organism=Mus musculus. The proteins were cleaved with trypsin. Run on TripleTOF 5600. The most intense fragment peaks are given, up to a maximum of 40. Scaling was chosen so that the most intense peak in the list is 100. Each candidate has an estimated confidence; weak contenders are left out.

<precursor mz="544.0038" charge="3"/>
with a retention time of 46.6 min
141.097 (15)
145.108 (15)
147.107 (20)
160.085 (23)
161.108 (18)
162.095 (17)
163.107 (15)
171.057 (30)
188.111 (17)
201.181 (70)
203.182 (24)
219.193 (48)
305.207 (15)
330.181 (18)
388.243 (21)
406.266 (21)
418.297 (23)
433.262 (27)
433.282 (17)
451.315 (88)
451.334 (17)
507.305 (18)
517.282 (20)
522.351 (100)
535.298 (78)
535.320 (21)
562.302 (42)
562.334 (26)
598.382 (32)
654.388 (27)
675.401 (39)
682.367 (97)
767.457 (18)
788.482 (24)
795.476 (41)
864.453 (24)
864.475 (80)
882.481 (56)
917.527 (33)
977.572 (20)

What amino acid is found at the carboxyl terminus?
Residue: lysine (K).

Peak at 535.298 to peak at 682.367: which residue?
Subtraction gives 147.069, which matches the residue mass of phenylalanine (F) (147.068).

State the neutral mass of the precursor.
Computed: 1628.990 Da. Method: (m/z − 1.00728) × 3.

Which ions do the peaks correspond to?
451.315: y1, 507.305: a2, 522.351: y2, 535.298: b2, 682.367: b3, 864.475: b5-18, 882.481: b5

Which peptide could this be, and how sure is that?
(itraq8)-TEFLSLLAK(itraq8)
Confidence in the match: 0.99
Alternatives: none close

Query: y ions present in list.
y1 and y2.

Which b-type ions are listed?
b2, b3 and b5.

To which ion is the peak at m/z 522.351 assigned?
Assignment for m/z 522.351: y2, i.e. the last 2 residues (AK), charge 1+.

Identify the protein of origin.
Unconventional myosin-Ie (Myo1e, E9Q634), residues 851 to 859.